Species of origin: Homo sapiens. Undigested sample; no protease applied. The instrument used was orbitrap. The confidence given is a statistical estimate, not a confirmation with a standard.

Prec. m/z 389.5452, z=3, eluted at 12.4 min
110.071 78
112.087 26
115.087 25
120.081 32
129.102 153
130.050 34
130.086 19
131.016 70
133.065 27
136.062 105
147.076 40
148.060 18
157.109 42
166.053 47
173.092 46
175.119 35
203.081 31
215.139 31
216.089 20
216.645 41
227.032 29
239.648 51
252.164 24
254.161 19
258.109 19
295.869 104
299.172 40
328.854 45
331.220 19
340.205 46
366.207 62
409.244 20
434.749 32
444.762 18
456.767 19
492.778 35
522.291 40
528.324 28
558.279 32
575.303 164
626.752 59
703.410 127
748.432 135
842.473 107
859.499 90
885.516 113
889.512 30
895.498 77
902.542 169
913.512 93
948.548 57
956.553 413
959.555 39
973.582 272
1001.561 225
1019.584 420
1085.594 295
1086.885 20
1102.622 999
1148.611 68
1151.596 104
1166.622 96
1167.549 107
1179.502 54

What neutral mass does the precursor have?
(m/z − 1.00728) × 3 = 1165.614 Da.

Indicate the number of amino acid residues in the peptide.
Peptide length = 9 residues.

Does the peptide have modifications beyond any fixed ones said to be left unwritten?
Yes, the peptide bears oxidation on M9.

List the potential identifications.
RRFDRKAAM(ox)
Certainty: 99%

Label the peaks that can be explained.
m/z 112.087: Imm-R-17
m/z 120.081: Imm-F
m/z 157.109: b2^2+
m/z 166.053: y1
m/z 173.092: y2-64
m/z 366.207: b5^2+
m/z 456.767: b7-18^2+
m/z 492.778: b8-17^2+
m/z 528.324: y5-64
m/z 558.279: b4-17
m/z 575.303: b4
m/z 842.473: b6-17
m/z 859.499: b6
m/z 913.512: b7-17
m/z 1166.622: prec